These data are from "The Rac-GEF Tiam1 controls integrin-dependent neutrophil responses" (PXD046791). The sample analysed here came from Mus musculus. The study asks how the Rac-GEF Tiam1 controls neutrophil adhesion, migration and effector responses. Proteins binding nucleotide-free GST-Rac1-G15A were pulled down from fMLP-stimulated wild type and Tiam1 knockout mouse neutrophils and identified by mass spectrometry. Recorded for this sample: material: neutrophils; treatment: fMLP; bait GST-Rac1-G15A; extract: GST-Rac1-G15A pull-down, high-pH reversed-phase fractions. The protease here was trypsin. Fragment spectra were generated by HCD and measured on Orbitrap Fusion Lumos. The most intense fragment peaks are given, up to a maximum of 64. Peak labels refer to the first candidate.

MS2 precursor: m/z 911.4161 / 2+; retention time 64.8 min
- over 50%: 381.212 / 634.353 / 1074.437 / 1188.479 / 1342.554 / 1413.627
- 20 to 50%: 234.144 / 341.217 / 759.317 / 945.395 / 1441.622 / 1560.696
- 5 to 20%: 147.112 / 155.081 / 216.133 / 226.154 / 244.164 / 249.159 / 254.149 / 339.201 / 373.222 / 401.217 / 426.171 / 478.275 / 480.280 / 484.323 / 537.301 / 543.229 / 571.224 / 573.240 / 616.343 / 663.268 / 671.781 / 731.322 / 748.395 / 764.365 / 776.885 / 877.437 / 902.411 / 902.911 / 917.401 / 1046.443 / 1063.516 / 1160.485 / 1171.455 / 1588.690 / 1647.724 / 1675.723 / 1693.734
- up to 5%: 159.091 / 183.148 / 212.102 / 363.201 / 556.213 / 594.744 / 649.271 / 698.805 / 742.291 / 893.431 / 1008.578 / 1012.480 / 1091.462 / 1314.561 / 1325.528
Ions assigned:
mz,ion
147.112,y1
234.144,y2
381.212,y3
480.280,y4
537.301,y5
634.353,y6
748.395,y7
877.437,y8
1063.516,y9
776.885,y12^2
426.171,b4
573.240,b5
759.317,b6
945.395,b7
1074.437,b8
1188.479,b9
594.744,b9^2
1342.554,b11
671.781,b11^2
1441.622,b12
1588.690,b13
1675.723,b14
216.133,y2-H2O
363.201,y3-H2O
616.343,y6-H2O
556.213,b5-NH3
742.291,b6-NH3
1171.455,b9-NH3
1325.528,b11-NH3
663.268,b11-NH3^2
731.322,a6
917.401,a7
1046.443,a8
1160.485,a9
1314.561,a11
1413.627,a12
1560.696,a13
1647.724,a14
902.411,prec-H2O^2
902.911,prec-NH3^2
155.081,PG internal
212.102,NP internal
254.149,PGV internal
401.217,PGVF internal
649.271,FWWE internal
159.091,immonium W
Proposed sequence: D[Dehydrated]GDRFWWENPGVFSK, about even, 45%; DGD[Dehydrated]RFWWENPGVFSK, about even, 45%
Localization is not certain.
Protein's organism: Mus musculus